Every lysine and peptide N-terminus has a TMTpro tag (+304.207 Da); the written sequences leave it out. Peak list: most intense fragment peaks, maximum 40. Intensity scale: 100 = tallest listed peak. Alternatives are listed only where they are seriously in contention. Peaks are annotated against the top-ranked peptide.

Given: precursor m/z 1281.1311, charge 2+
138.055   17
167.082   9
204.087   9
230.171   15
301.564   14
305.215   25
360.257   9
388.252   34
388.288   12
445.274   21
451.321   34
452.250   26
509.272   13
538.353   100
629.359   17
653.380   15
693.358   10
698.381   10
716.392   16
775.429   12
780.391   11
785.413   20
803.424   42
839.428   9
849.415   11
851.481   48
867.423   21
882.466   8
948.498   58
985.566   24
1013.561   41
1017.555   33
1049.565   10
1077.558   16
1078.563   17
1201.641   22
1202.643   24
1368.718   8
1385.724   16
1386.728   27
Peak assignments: 451.32: y1, 538.35: y2, 653.38: y3, 851.48: y5, 452.25: b1, 509.27: b2, 693.36: b4, 780.39: b5, 867.42: b6, 1077.56: b8, 1017.56: y7-H3PO4, 1201.64: y9-H3PO4, 1385.72: y11-H3PO4, 445.27: b2-CH4SO, 629.36: b4-CH4SO, 716.39: b5-CH4SO, 803.42: b6-CH4SO, 849.42: b6-H2O, 1013.56: b8-CH4SO, 839.43: a6, 1049.57: a8, 305.22: whole tag, 1078.56: b8 13C, 1202.64: y9-H3PO4 13C, 1386.73: y11-H3PO4 13C
Match: M(+15.99)GPSSSPIPSPSPS(+79.97)PTDSK isolated at M+1 (highly likely); or M(+15.99)GPSSSPIPSPS(+79.97)PSPTDSK isolated at M+1 (less likely)
PTMs: oxidation on M1 and phosphorylation on S14
Elemental formula: C94[13C]14H177N22[15N]4O40PS
Intensity explained: 71%
Source protein: Protein kinase C gamma type (Prkcg, P63318)
Position in protein: 317-335
Organism: Mus musculus
Residues whose order the peaks leave open: P3-S4, P7-I8, P9-S14, P15-T16

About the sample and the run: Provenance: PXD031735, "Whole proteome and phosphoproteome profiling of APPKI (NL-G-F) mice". The sample comes from Mus musculus. The sample: material: brain. Peptides were generated by digestion with trypsin. MS instrument: Q Exactive HF | fragmentation: HCD.